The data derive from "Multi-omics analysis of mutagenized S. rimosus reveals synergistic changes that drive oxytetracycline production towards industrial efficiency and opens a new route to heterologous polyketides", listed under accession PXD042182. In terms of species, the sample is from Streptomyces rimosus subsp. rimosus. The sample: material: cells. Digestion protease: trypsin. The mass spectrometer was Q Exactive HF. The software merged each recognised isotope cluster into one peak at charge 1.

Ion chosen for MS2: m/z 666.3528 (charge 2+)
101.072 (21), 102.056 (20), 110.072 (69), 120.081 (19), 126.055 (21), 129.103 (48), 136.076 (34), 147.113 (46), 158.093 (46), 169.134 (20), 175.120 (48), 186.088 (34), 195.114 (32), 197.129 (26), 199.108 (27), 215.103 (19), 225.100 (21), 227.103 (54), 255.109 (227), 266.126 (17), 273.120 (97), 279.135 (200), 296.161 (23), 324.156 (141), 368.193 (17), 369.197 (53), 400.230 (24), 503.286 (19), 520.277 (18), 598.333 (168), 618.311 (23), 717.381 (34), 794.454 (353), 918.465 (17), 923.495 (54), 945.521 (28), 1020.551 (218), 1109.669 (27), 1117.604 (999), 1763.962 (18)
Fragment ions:
175.120  y1 +R
400.230  y4 +PGA
598.333  y6 +PT
794.454  y8 +PV
923.495  y9 +E
1020.551  y10 +P
1117.604  y11 +P
215.103  b2 +VD
158.093  y1-NH3
169.134  internal-PV-CO
195.114  internal-PP
197.129  internal-PV
199.108  internal-PT
227.103  internal-PE
296.161  internal-PTP
324.156  internal-PPE
520.277  internal-PPEPV
102.056  immonium E
Assignment: VDPPEPVPTPGAR (99%)
Mods: none; Elemental formula: C59H94N16O19; Monoisotopic mass: 1330.6881 Da; Mass error: +2.2 ppm; Residues the ladder does not order: V1-D2, P6-V7, P8-T9, P10-A12